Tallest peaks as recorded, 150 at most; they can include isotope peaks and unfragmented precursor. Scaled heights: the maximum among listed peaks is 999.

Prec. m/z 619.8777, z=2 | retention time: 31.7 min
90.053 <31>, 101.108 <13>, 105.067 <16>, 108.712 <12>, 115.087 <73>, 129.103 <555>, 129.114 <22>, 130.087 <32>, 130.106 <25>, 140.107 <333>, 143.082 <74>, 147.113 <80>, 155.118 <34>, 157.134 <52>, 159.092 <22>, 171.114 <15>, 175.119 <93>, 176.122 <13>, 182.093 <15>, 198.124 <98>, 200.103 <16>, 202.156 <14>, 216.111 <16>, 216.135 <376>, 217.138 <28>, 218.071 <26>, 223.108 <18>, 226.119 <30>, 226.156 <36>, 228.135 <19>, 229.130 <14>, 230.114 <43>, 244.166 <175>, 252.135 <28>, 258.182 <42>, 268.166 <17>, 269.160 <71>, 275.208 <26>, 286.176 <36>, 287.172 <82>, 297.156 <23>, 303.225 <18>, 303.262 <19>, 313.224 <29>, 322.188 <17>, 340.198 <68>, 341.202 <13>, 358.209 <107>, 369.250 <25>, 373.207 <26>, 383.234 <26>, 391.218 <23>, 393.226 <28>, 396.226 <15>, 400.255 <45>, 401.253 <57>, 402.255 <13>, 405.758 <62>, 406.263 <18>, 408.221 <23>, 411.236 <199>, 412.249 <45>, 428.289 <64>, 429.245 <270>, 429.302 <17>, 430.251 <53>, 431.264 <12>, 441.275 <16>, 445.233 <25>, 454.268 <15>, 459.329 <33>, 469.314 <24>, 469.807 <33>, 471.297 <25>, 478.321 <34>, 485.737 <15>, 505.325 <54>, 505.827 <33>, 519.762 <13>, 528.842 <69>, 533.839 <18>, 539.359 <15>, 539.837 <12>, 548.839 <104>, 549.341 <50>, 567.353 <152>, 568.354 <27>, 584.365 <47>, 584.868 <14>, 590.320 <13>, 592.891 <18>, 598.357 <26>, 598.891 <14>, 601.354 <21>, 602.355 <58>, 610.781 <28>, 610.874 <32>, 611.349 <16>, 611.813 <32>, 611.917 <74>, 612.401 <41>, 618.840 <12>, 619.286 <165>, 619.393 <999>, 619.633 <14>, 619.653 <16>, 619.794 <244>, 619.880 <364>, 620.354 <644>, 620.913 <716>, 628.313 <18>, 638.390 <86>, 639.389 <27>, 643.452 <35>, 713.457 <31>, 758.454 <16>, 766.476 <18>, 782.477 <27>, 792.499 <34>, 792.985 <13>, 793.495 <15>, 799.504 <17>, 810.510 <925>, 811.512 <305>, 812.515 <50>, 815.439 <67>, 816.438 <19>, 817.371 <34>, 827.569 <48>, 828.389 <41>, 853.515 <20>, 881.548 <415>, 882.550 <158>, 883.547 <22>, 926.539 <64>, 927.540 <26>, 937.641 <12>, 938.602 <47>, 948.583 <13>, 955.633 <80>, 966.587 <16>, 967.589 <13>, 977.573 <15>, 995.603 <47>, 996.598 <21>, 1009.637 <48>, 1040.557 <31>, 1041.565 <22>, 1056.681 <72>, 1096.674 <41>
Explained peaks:
101.108 imm(K)
115.087 a2+
129.103 y1-H2O+
130.087 y1-NH3+
130.106 y1-H2O+ M+1
143.082 b2+
147.113 y1+
198.124 internal SK-H2O
216.135 internal SK
217.138 internal SK M+1
226.156 y2-H2O+
230.114 b3+
244.166 y2+
258.182 internal TK[Propionyl]-CO
268.166 internal TK[Propionyl]-H2O
269.160 internal ASK-H2O
286.176 internal TK[Propionyl]
287.172 internal ASK
340.198 b4-H2O+
341.202 b4-H2O+ M+1
358.209 b4+
369.250 internal K[Propionyl]K[Propionyl]
401.253 a5+
402.255 a5+ M+1
405.758 y6++
406.263 y6++ M+1
411.236 b5-H2O+
428.289 y3+
429.245 b5+
430.251 b5+ M+1
441.275 y7++
454.268 internal APTK[Propionyl]
505.325 y8++
505.827 y8++ M+1
539.837 y9-H2O++
548.839 y9++
549.341 y9++ M+1
567.353 internal PTK[Propionyl]K[Propionyl]
568.354 internal PTK[Propionyl]K[Propionyl] M+1
584.365 y10++
584.868 y10++ M+1
610.874 precursor-H2O++
619.880 precursor++
713.457 y5+
792.499 y6-H2O+
810.510 y6+
811.512 y6+ M+1
812.515 y6+ M+2
881.548 y7+
882.550 y7+ M+1
883.547 y7+ M+2
977.573 b9-H2O+
1009.637 y8+
1096.674 y9+
Top candidate: AASKAPTK[Propionyl]K[Propionyl]PK, probability 90%
PTMs: propionylation on K8 and propionylation on K9 | Molecular formula: C56H99N15O16 | Intensity explained: 51% | Bond coverage: 9 of 10 | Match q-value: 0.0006 | Observed mass: 1237.741 Da | Order taken from the database: T7-K8

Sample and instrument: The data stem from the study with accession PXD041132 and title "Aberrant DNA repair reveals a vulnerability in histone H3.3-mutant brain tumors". Sample species: Homo sapiens. The sample: strain: U2OS; material: cells (histone gel bands from total extract). Proteins were cut into peptides with trypsin. These are HCD spectra acquired on Q Exactive HF.